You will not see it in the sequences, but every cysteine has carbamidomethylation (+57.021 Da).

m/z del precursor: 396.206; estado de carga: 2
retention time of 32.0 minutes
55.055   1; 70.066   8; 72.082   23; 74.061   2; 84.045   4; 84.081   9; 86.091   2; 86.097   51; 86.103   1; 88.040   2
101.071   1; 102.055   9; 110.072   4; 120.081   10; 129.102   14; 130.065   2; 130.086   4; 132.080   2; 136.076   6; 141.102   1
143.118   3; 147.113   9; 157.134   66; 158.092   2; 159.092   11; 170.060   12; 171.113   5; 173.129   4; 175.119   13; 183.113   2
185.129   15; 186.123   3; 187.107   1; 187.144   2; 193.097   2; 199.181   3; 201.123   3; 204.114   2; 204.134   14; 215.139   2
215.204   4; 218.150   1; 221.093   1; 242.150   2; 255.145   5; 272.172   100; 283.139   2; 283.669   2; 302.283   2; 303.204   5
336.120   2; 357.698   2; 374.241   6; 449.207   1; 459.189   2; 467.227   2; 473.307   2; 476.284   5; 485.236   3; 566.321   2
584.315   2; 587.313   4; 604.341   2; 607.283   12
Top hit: ALGYDPR (80%); or something else (20%)
Measured neutral mass: 790.397 Da
Peak annotations: 70.07: imm. P, 86.10: imm. L/I, 88.04: imm. D, 136.08: imm. Y, 143.12: int(LG-CO), 157.13: a2, 158.09: y1-NH3, 171.11: int(LG), 175.12: y1, 185.13: b2, 193.10: int(GY-CO), 221.09: int(GY), 242.15: b3, 255.15: y2-NH3, 272.17: y2, 336.12: int(GYD), 449.21: int(LGYD), 607.28: y5

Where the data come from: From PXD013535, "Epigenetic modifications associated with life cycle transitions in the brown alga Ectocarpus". The sample is from Ectocarpus siliculosus. The sample: strain: Ec32; material: histones from isolated nuclei; extract: acid-extracted histones, SDS-PAGE gel band, protease digest. Digested with trypsin. Measured on Q Exactive HF-X (HCD).